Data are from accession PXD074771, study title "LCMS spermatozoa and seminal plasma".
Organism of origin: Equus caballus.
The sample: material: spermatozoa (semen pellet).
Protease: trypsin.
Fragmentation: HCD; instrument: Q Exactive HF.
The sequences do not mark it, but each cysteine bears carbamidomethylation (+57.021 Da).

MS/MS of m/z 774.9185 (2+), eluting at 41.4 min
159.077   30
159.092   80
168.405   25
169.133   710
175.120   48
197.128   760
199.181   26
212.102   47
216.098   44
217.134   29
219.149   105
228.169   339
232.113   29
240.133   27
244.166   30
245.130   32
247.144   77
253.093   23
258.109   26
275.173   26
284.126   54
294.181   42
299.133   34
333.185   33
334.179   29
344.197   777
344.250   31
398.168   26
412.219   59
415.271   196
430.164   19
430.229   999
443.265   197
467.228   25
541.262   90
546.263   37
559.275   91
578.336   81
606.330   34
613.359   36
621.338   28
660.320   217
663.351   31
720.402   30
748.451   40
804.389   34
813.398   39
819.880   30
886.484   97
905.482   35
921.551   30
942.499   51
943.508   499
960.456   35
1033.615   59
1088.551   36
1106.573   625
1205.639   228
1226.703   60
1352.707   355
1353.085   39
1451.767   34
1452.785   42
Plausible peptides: {"PVFVYGLLTEPGEK": "99%"}
Calculated mass: 1547.8235 Da
Precursor mass error: -0.7 ppm
Backbone bonds with an ion: 9 of 13
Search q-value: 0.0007
From protein: Sortilin-related receptor (SORL1, A0A3Q2H916)
Protein's organism: Equus caballus
Order taken from the database: P11-K14
Fragment matches:
- 430.229: y4
- 344.197: b3
- 197.128: b2
- 169.133: a2
- 1106.573: y10
- 943.508: y9
- 1352.707: y12
- 1205.639: y11
- 660.320: y6
- 443.265: b4
- 415.271: a4
- 219.149: int VF-CO
- 886.484: y8
- 559.275: y5
- 541.262: y5-H2O
- 578.336: a5
- 247.144: int VF
- 412.219: y4-H2O
- 284.126: int EPG
- 606.330: b5
- 1451.767: y13
- 663.351: b6
- 334.179: int YGL
- 467.228: int FVYG